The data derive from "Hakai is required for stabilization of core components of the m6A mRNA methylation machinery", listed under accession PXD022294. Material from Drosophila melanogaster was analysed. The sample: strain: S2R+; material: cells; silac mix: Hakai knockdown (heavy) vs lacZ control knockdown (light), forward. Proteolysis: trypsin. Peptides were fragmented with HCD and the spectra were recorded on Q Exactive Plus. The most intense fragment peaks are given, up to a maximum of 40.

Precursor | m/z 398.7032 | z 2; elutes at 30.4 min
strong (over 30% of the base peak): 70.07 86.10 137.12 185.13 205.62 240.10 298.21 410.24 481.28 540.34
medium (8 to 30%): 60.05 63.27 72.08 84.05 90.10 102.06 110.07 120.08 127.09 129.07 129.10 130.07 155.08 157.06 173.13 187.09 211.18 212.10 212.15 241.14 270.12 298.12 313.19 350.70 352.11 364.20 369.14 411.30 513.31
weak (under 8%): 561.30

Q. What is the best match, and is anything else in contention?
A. EWAPGAR[+10.0083] (0.98)

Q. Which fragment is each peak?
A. P immonium 70.07, E-H2O immonium 84.05, a1 102.06, y1 185.13, y4^2 205.62, y5^2 241.14, b2-H2O 298.12, y3 313.19, y4 410.24, y5 481.28

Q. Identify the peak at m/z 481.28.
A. The peak at m/z 481.28 belongs to y5, i.e. the last 5 residues (APGAR), charge 1+.

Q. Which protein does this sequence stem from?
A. 1,4-alpha-glucan branching enzyme (AGBE-RA, U3NIM6), residues 108 to 114 (not unique: other genes encoding it, 1).

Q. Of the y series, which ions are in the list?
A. y1, y3, y4 and y5.